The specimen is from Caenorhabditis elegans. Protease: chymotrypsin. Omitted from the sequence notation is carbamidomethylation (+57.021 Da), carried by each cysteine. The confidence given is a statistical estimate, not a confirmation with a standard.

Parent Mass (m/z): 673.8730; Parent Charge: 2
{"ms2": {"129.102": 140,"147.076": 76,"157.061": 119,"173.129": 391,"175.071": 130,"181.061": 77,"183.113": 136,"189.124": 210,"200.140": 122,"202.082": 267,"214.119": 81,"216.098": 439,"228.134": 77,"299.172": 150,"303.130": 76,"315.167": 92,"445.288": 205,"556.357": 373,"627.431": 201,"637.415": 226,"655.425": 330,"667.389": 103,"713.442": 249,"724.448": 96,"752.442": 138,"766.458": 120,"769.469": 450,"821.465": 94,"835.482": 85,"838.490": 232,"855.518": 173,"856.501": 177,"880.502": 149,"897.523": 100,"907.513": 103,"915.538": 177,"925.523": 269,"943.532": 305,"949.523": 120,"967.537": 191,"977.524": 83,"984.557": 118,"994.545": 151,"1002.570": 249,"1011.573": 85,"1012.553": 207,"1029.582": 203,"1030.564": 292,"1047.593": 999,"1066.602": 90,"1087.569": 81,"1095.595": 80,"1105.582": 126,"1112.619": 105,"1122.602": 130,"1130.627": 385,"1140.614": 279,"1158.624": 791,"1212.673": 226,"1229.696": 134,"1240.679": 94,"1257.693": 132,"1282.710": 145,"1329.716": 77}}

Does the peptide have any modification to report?
No modification to report.

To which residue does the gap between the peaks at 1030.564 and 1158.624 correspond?
The gap amounts to 128.060; the matching residue is glutamine (Q) at residue mass 128.059.

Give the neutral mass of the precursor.
Take the m/z, subtract 1.00728, multiply what remains by 2, and you get 1345.731 Da.

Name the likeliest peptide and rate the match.
#1 TVRAKVNSSSQVA (99%)

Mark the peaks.
189.124 (y2), 556.357 (b5), 655.425 (b6), 769.469 (b7), 856.501 (b8), 943.532 (b9), 1030.564 (b10), 1158.624 (b11), 1257.693 (b12), 299.172 (y3-H2O), 183.113 (b2-H2O), 637.415 (b6-H2O), 752.442 (b7-NH3), 838.490 (b8-H2O), 925.523 (b9-H2O), 1012.553 (b10-H2O), 1140.614 (b11-H2O), 173.129 (a2), 627.431 (a6), 915.538 (a9), 1002.570 (a10), 1130.627 (a11), 1229.696 (a12), 147.076 (SS-CO internal), 157.061 (SS-H2O internal), 175.071 (SS internal), 200.140 (AK internal), 202.082 (NS internal), 214.119 (VN internal), 216.098 (SQ internal), 228.134 (QV internal), 303.130 (SSQ internal), 315.167 (SQV internal)

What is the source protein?
Probable voltage-dependent anion-selective channel (vdac-1, Q21752), residues 232 to 244.

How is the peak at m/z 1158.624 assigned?
m/z 1158.624: b11, the first 11 residues (TVRAKVNSSSQ), charge 1+.

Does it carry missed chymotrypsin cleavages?
It has none.